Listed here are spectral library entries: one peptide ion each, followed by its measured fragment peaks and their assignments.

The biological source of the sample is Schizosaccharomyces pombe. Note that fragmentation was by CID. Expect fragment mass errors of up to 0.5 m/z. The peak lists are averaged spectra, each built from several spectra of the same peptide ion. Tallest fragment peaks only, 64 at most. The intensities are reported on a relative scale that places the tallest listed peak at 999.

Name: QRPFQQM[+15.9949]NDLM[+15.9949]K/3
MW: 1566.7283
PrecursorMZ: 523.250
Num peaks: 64
268.20 68 b2-NH3
285.20 60 b2
320.30 43
320.80 39
329.20 50
341.70 40
384.50 63
392.40 37 y6++
393.40 49 b6++
400.30 44
407.30 123 y3
408.30 67
422.40 49
447.70 57
456.40 69 y7++
458.30 197
467.10 94 b7++
470.20 39
474.80 69
477.40 52
478.70 101
482.30 56
484.50 120
488.20 84
490.30 154
491.50 47
496.10 999
497.20 97
500.50 51
501.70 149
504.30 732 y4-H2O
505.30 576
506.00 111
508.30 40
510.70 249
511.70 727
512.40 77
513.90 269
514.90 90
517.30 126 p-H2O+++
562.10 47
572.40 193 b9-H2O++
574.60 45
610.50 48
633.70 40
636.40 148 y5
637.60 50 y5 iso1
640.40 56 b5-NH3
642.50 291 y10++
648.00 38
657.40 63 b5
667.10 52
670.70 40
677.70 43
701.80 49
702.70 161
703.50 38
711.60 135 b11++ or y11-H2O++
712.00 43
725.40 46
776.10 102
783.40 89 y6
894.40 43
911.40 45 y7
Reliability: 99%